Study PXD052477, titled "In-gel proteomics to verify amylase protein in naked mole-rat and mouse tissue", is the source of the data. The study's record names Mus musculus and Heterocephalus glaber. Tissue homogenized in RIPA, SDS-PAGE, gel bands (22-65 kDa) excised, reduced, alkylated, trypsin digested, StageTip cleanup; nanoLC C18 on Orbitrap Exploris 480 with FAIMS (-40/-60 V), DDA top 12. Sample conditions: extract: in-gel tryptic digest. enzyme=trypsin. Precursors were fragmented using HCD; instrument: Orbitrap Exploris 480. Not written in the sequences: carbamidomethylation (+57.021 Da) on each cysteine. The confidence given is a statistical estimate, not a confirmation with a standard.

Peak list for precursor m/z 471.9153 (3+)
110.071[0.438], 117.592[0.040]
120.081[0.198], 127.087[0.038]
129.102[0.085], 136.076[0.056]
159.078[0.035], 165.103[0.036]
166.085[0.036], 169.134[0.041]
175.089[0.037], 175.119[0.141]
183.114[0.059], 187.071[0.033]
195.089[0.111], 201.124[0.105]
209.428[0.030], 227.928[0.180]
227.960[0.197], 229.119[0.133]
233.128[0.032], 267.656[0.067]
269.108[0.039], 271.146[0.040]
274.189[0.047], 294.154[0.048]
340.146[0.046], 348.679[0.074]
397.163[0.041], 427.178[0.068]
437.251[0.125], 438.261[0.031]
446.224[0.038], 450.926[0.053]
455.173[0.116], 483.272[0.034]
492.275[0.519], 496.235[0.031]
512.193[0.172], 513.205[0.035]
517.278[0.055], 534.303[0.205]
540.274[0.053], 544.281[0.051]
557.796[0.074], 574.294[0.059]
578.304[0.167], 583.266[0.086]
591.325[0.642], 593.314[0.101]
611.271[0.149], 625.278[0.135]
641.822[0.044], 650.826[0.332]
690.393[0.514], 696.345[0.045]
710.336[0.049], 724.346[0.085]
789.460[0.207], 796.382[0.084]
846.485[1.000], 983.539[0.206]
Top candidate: IDAMHGVVGPYVR
Confidence in the match: almost certain
Other possibilities: none
Mods: none | Error: +0.4 ppm | Bonds covered: 12 of 12 | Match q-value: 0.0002 | Measured neutral mass: 1412.724 Da
Matched peaks: [(110.071, "imm H"), (136.076, "imm Y"), (159.078, "DA-CO internal"), (175.119, "y1"), (187.071, "DA internal"), (195.089, "HG internal"), (201.124, "a2"), (229.119, "b2"), (267.656, "y4(2+)"), (269.108, "MH internal"), (274.189, "y2"), (294.154, "HGV internal"), (340.146, "AMH internal"), (397.163, "AMHG internal"), (437.251, "y3"), (455.173, "DAMH internal"), (492.275, "y9(2+)"), (517.278, "y4-NH3"), (534.303, "y4"), (557.796, "y10(2+)"), (574.294, "y5-NH3"), (591.325, "y5"), (593.314, "y11(2+)"), (625.278, "b6"), (641.822, "y12-H2O(2+)"), (650.826, "y12(2+)"), (690.393, "y6"), (724.346, "b7"), (789.460, "y7"), (846.485, "y8"), (983.539, "y9")]